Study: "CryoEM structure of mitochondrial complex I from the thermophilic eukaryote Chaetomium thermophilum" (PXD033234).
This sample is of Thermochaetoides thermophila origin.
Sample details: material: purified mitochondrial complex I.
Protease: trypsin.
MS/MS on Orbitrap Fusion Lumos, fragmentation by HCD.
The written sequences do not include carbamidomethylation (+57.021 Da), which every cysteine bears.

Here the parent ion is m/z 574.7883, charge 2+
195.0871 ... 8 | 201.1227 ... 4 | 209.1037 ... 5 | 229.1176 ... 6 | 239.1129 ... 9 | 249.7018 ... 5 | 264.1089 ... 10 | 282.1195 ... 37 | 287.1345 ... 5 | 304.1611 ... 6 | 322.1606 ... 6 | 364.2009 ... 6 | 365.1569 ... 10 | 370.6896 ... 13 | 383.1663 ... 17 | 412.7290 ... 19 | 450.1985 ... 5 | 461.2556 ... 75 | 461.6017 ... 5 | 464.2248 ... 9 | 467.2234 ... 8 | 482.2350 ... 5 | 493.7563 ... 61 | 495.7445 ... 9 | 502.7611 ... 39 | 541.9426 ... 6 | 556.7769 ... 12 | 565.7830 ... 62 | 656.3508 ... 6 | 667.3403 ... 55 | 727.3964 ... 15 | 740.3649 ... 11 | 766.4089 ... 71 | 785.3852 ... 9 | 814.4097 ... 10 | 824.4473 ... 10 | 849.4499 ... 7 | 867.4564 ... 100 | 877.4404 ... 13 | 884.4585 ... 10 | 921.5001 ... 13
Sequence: SGHTVTVYER - confident
Chemical formula: C49H77N15O17
Calculated monoisotopic mass: 1147.5622 Da
Taxon: Chaetomium thermophilum
Observed mass: 1147.562 Da
Residues whose order the peaks leave open: S1-G2, T6-V7, E9-R10
Assigned peaks:
ion	m/z
y2	304.1611
y3	467.2234
y5	667.3403
y6	766.4089
y7	867.4564
y8^2	502.7611
b3	282.1195
b4	383.1663
b5	482.2350
y2-NH3	287.1345
y3-NH3	450.1985
y7-H2O	849.4499
y8-H2O^2	493.7563
b3-H2O	264.1089
b4-H2O	365.1569
b5-H2O	464.2248
precursor-H2O^2	565.7830
internal GH	195.0871
internal TV	201.1227
internal HT	239.1129